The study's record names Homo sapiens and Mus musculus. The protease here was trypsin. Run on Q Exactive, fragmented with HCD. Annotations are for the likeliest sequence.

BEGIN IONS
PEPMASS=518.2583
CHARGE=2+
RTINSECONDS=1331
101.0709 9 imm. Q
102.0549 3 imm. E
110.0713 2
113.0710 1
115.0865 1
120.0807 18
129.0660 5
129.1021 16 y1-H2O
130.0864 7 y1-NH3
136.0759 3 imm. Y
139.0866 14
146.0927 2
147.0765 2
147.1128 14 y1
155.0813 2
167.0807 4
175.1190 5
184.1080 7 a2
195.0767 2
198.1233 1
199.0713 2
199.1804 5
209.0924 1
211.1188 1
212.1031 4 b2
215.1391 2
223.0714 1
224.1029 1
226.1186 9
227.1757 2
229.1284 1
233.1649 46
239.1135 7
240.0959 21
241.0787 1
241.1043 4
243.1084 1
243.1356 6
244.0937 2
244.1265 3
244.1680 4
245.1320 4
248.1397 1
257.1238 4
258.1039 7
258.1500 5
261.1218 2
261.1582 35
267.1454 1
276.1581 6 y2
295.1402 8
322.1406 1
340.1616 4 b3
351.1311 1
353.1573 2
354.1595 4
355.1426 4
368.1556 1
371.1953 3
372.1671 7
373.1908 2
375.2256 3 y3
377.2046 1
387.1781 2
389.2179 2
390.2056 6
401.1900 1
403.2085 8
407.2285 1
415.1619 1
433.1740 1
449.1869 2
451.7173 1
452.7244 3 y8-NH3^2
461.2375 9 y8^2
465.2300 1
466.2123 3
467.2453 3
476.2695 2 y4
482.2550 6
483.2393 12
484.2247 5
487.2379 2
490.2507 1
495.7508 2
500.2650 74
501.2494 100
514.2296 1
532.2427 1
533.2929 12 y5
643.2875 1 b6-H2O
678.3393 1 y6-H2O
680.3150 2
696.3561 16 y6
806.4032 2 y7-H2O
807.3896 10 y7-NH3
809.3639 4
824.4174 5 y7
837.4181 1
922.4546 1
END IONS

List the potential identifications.
[Carbamidomethyl]-GPQYGTVEK
Reliability: probable, 85%

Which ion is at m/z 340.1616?
The ion b3 accounts for m/z 340.1616: the first 3 residues (GPQ), charge 1+.

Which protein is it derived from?
Protein kinase C and casein kinase substrate in neurons protein 2 (PACSIN2, Q9UNF0, Homo sapiens), residues 73 to 81; it is shared, with other genes numbering 1.

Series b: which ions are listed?
b2 and b3.

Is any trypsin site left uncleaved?
No, none.